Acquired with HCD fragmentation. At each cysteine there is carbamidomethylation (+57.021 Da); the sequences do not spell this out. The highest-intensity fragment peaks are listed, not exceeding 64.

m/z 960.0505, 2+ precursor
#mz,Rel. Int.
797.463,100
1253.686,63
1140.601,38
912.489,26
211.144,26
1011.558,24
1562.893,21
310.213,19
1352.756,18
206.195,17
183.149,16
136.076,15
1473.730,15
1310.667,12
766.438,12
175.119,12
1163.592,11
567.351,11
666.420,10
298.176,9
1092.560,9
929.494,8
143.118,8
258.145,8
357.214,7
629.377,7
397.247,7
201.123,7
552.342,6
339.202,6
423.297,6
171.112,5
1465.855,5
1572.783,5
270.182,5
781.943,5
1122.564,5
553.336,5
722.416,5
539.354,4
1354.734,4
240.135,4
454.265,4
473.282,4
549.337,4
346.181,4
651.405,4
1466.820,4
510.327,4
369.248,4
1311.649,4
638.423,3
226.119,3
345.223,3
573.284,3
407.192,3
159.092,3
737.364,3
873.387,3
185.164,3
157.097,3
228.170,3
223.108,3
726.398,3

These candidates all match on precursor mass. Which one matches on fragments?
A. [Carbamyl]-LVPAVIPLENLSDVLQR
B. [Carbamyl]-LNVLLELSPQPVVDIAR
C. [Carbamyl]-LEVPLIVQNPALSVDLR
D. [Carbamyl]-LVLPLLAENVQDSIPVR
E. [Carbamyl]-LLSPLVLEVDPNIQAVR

Which one? E, [Carbamyl]-LLSPLVLEVDPNIQAVR.

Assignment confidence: 99%
What each peak is:
- 143.118: int. AV-CO
- 157.097: b1
- 171.112: int. AV
- 175.119: y1
- 183.149: int. PL-CO
- 201.123: int. LS
- 211.144: int. PL
- 270.182: b2
- 298.176: int. LSP
- 310.213: int. PLV
- 339.202: b3-H2O
- 345.223: y3
- 357.214: b3
- 397.247: int. SPLV
- 423.297: int. PLVL
- 454.265: b4
- 473.282: y4
- 539.354: a5
- 549.337: b5-H2O
- 552.342: int. PLVLE
- 567.351: b5
- 638.423: a6
- 651.405: int. PLVLEV
- 666.420: b6
- 781.943: y14^2+
- 797.463: y7
- 912.489: y8
- 1011.558: y9
- 1140.601: y10
- 1253.686: y11
- 1352.756: y12
- 1562.893: y14